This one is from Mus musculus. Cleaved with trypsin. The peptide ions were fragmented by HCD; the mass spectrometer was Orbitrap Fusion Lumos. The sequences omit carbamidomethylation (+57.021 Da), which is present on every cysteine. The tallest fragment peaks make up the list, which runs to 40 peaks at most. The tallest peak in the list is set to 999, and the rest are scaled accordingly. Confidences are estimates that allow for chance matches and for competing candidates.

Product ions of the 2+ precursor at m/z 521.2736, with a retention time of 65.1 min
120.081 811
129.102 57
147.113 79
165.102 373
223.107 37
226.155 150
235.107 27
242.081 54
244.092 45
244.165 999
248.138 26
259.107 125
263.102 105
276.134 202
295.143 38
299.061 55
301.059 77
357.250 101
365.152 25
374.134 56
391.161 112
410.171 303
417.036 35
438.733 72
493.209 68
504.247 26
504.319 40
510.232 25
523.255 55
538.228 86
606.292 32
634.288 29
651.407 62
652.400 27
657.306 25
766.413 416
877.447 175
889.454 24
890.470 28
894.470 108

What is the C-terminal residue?
K, that is, lysine.

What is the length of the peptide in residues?
Residue count: 8.

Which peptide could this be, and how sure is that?
#1 FQDFFIPK (almost certain, 99%)

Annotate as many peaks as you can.
120.081 [imm F], 129.102 [y1-18], 147.113 [y1], 226.155 [y2-18], 235.107 [int DF-28], 244.092 [int QD], 244.165 [y2], 248.138 [a2], 259.107 [b2-17], 263.102 [int DF], 276.134 [b2], 295.143 [int FF], 357.250 [y3], 374.134 [b3-17], 391.161 [b3], 410.171 [int DFF], 438.733 [y7-18^2], 504.319 [y4], 510.232 [a4], 523.255 [int DFFI], 538.228 [b4], 766.413 [y6], 877.447 [y7-17], 894.470 [y7]

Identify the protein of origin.
Cytochrome P450 2D26 (Cyp2d26, Q8CIM7), residues 387 to 394.

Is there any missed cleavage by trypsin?
It has none.

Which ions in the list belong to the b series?
b2, b3 and b4.

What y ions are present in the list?
y1, y2, y3, y4, y6 and y7.